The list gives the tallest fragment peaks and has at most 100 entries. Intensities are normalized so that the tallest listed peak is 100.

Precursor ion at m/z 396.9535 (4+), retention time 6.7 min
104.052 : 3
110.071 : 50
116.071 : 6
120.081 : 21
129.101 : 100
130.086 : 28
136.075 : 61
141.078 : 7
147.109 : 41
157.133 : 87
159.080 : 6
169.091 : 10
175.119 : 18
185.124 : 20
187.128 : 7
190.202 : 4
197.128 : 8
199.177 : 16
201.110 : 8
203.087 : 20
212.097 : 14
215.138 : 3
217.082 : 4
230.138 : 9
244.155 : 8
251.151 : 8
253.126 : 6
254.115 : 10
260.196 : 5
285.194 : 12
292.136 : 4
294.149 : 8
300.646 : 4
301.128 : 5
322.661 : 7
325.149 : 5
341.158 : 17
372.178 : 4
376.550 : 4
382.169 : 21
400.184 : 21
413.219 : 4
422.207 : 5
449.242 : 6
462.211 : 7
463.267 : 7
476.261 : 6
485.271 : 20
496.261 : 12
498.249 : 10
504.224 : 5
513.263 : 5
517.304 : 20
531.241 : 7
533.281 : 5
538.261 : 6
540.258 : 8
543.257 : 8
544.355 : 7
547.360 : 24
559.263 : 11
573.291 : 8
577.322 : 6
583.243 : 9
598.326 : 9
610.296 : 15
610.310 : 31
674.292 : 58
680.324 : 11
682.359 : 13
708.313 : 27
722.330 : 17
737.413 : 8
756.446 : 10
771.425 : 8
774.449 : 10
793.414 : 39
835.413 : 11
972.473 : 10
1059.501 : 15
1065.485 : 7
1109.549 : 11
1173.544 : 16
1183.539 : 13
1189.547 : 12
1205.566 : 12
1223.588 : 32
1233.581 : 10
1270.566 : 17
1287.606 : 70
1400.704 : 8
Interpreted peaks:
- y2, 294.15
- y3, 422.21
- y4, 559.26
- y5, 722.33
- y6, 835.41
- y7, 972.47
- y8, 1059.50
- y9, 1173.54
- y10, 1287.61
- y1-H2O, 129.10
- y1-NH3, 130.09
- y9-CH4SO, 1109.55
- y10-CH4SO, 1223.59
- y10-NH3, 1270.57
- b10-H2O 2+, 573.29
- a2, 157.13
- imm(M), 104.05
- imm(H), 110.07
- imm(Y), 136.08
Ranking:
  ALLNNSHLYHQM[Oxidation]K - firm, 99%
PTMs: oxidation on M12; Formula: C69H109N21O20S; Share of listed intensity explained: 40%; Bond coverage: 9 of 12; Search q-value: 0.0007; Precursor neutral mass: 1583.785 Da

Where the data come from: The protease here was trypsin.